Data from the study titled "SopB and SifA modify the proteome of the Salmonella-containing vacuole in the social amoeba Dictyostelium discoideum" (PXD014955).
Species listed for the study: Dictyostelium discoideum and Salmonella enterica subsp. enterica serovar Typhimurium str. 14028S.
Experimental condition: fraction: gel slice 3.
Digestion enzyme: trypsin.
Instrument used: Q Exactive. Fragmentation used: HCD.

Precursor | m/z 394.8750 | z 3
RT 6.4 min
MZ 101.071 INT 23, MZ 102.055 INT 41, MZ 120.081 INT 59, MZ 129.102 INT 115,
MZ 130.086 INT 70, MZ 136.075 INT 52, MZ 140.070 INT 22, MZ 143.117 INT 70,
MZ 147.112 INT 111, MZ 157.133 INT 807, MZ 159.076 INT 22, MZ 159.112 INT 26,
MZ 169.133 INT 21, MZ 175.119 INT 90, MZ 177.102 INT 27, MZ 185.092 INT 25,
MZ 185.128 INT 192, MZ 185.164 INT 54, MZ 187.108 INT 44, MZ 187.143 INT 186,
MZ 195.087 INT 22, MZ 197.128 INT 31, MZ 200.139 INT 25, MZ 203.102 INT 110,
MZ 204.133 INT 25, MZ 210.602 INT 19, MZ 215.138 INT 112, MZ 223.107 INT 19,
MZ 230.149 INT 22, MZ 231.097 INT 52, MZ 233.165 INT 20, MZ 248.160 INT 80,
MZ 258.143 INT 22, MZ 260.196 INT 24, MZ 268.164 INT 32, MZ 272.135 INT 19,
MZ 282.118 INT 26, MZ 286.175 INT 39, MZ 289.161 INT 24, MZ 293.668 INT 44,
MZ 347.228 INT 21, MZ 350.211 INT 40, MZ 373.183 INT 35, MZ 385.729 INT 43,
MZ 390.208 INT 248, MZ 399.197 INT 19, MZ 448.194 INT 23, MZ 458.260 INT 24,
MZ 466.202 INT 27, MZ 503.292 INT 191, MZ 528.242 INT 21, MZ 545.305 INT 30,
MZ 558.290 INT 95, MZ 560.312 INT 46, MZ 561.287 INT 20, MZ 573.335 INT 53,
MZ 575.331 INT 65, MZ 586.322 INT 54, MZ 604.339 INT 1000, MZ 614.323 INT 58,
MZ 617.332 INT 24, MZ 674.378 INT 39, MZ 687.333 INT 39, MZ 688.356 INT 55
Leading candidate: GHSPSLEQSLK (prob. 99%)
Mods: none
Error: -0.7 ppm
Intensity explained: 11%
Backbone bonds with an ion: 6 of 10
Precursor neutral mass: 1181.603 Da
Assigned peaks:
ion	m/z
y1-H2O	129.102
y1	147.112
y1-NH3	130.086
y5-H2O	586.322
Imm-E	102.055
b5	466.202
b3	282.118
y2	260.196
y4-NH3	458.260
Imm-Q	101.071
b5-H2O	448.194
b2	195.087
y3	347.228